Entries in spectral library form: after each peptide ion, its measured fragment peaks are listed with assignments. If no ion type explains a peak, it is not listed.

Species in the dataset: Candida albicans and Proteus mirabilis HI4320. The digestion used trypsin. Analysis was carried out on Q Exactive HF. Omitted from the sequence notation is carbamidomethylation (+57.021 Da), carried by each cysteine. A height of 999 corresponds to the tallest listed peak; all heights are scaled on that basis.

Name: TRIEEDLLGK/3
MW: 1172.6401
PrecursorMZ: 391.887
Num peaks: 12
129.103 685 y1-H2O+
130.087 357 y1-NH3+
147.113 342 y1+
186.125 237 b3++
204.134 999 y2+
241.130 879 b2-NH3+
258.156 521 b2+
317.219 607 y3+
343.245 228 a3+
472.287 136 a4+
500.283 365 b4+
744.346 346 b6+
ID confidence: 0.99